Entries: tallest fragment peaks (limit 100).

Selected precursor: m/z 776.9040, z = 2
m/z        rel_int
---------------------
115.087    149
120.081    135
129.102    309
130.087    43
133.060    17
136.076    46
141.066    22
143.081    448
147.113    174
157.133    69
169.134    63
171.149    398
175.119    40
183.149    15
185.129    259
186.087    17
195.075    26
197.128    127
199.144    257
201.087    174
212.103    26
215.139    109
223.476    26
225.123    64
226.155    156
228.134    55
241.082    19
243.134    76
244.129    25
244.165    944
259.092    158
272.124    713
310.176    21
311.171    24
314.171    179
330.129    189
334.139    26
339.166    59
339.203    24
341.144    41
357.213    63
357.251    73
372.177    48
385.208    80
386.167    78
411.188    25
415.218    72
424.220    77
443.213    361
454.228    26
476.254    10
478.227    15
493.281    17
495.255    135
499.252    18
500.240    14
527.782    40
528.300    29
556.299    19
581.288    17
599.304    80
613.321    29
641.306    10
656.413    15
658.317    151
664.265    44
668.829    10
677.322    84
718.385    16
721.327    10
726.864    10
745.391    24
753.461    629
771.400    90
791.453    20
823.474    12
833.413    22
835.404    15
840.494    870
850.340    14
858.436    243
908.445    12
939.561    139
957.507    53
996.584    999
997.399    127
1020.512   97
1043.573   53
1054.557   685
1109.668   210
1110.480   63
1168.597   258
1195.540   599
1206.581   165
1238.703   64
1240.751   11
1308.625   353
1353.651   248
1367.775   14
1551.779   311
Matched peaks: a2 115.087 | y1-H2O 129.102 | y1-NH3 130.087 | imm(Y) 136.076 | b2 143.081 | y1 147.113 | a3 244.129 | b3 272.124 | y2 310.176 | int NPV 311.171 | int AEI 314.171 | a4 357.213 | b4 385.208 | y3 424.220 | int EINP 454.228 | y4-NH3 478.227 | y4 495.255 | b5 499.252 | y9²⁺ 527.782 | y5 658.317 | y6 771.400 | y7 858.436 | y8 957.507 | y9 1054.557 | y10 1168.597
Possible peptides:
#1 AAEINPVSLYANYK (0.99)
PTMs: none
Intensity explained: 29%
Bonds covered: 12 of 13
Protein: Putative transcriptional regulator (NVIE_001130, A0A060HFZ8)
Order not fixed by the main ion series: none

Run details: The sample was prepared from Nitrososphaera viennensis EN76. enzyme=trypsin. The instrument in this experiment was Q Exactive Plus. The software merged each recognised isotope cluster into one peak at charge 1.